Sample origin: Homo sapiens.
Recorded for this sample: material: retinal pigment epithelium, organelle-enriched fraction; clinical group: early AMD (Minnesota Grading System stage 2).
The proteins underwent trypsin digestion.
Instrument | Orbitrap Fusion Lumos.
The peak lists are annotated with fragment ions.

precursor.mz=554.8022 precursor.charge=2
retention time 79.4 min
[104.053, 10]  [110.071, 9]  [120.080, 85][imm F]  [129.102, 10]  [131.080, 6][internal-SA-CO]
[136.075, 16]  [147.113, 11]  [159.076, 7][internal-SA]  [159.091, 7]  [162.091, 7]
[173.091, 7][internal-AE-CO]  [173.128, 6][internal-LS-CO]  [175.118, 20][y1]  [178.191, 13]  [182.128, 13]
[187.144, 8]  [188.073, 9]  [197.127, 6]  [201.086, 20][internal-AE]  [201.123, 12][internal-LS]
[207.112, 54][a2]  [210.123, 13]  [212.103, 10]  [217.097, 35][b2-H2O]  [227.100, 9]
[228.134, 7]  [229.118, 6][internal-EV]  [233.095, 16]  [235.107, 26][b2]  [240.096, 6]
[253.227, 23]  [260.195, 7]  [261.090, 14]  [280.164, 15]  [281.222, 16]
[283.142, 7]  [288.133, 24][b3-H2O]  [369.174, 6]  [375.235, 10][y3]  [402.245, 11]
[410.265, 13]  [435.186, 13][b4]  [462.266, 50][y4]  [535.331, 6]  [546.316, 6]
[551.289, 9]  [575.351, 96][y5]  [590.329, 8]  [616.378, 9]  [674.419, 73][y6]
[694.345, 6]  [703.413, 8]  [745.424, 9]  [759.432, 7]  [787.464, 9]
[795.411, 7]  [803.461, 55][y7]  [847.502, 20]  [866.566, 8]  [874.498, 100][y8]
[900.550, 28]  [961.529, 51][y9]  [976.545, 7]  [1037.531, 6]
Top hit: FSAEVLSSLR
Confidence: very strong, 99%
Modified residues: none
Precursor error: -2.3 ppm
Bond coverage: 8 of 9
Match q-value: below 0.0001
Protein: NLR family member X1 (NLRX1, Q86UT6)
Precursor neutral mass: 1107.590 Da
Order taken from the database: S8-L9